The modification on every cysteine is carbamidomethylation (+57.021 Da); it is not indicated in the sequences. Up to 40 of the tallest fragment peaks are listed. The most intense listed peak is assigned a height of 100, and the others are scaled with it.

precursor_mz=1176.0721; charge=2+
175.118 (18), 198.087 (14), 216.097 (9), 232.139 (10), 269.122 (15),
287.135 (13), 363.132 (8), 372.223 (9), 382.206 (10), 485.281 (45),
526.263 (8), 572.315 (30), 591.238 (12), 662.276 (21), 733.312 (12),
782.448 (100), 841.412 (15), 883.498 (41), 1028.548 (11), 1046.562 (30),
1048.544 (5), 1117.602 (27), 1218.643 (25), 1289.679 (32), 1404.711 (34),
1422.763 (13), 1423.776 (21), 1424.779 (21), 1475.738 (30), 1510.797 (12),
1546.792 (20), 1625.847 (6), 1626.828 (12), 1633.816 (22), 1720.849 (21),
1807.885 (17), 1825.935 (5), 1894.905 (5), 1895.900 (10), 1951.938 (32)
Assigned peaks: 782.448 -> y8+, 485.281 -> y5+, 883.498 -> y9+, 1404.711 -> y14+, 1289.679 -> y13+, 1951.938 -> y21+, 1475.738 -> y15+, 1046.562 -> y10+, 572.315 -> y6+, 1117.602 -> y11+, 1218.643 -> y12+, 1633.816 -> y17+, 1720.849 -> y18+, 1546.792 -> y16+, 175.118 -> y1+, 1807.885 -> y19+, 269.122 -> b4-H2O+, 198.087 -> b3-H2O+, 287.135 -> b4+, 1028.548 -> y10-H2O+, 382.206 -> b5-H2O+, 1895.900 -> y20+ iso1, 216.097 -> b3+, 526.263 -> b7-H2O+, 1894.905 -> y20+
Suggested sequence: GGTALGSSSSAADATAYTPLSPAAAR [confident, 99%]
Modified residues: none
Chemical formula: C98H159N29O38
Calculated mass: 2350.1401 Da
Precursor error: -4.4 ppm
Bonds covered: 19 of 25
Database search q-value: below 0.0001
Protein: C2H2-type domain-containing protein (PTTT1_LOCUS8140, A0A8J9S3P4)
Location: 115-140
Stretches of unproven order: G1-T3, P19-L20, P22-A25

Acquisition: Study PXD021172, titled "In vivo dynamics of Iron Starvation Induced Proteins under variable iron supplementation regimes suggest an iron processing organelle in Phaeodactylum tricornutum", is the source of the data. The sample derives from Phaeodactylum tricornutum. Recorded for this sample: material: cells. Peptides were produced with trypsin as the protease. MS/MS acquired on Q Exactive Plus.